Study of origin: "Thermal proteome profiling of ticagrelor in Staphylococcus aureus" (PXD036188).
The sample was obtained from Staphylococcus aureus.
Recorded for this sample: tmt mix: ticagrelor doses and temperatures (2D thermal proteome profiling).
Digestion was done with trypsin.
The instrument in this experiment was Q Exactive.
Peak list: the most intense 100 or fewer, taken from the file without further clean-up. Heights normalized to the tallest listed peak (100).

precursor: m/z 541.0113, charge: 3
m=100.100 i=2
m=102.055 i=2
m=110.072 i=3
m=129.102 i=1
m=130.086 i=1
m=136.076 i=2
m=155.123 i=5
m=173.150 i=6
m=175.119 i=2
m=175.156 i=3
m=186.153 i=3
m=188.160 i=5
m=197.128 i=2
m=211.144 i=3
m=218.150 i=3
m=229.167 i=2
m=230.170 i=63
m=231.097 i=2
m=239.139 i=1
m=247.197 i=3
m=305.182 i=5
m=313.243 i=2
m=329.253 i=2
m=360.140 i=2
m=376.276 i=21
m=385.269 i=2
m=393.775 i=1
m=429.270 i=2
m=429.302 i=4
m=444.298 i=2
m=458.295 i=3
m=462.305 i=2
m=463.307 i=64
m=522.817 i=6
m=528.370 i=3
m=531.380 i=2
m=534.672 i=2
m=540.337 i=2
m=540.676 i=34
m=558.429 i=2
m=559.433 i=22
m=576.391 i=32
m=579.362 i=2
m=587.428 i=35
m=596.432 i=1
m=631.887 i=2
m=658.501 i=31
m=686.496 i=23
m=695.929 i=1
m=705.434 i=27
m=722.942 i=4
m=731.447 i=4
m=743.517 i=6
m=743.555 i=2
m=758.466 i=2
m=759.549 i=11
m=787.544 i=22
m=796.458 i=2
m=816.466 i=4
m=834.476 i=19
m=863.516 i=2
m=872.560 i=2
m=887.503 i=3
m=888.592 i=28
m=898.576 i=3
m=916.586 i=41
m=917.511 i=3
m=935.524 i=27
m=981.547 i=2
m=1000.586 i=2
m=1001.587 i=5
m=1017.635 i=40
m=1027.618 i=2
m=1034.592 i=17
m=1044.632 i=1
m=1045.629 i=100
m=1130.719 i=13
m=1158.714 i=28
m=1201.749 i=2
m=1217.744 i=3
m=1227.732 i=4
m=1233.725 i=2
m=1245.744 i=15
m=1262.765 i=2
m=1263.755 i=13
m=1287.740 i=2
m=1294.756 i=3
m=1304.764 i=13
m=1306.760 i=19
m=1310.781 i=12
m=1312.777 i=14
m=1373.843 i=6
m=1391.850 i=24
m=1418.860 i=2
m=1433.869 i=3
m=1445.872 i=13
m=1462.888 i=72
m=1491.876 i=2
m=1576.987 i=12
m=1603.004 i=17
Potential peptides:
1. [TMT6plex]-K[TMT6plex]VTEEISK[TMT6plex] [99%]
PTMs: a TMT 6/10/11-plex tag on the N-terminus, a TMT 6/10/11-plex tag on K1 and a TMT 6/10/11-plex tag on K8; Molecular formula: C64[13C]12H132N13[15N]3O21; Calculated monoisotopic mass: 1620.0067 Da; Error: +3.3 ppm; Share of listed intensity explained: 64%; Backbone bonds with an ion: 7 of 7; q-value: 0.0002; Neutral mass: 1620.012 Da; Order not shown by the fragments: none
Matched peaks: 376.276 y1 | 463.307 y2 | 576.391 y3 | 705.434 y4 | 834.476 y5 | 935.524 y6 | 1034.592 y7 | 587.428 b1 | 686.496 b2 | 787.544 b3 | 916.586 b4 | 1045.629 b5 | 1158.714 b6 | 1245.744 b7 | 816.466 y5-H2O | 917.511 y6-H2O | 385.269 b3-H2O++ | 898.576 b4-H2O | 1027.618 b5-H2O | 1227.732 b7-H2O | 559.433 a1 | 658.501 a2 | 759.549 a3 | 888.592 a4 | 1017.635 a5 | 1130.719 a6 | 1217.744 a7 | 231.097 int(TE) | 360.140 int(TEE) | 102.055 Imm-E | 230.170 whole tag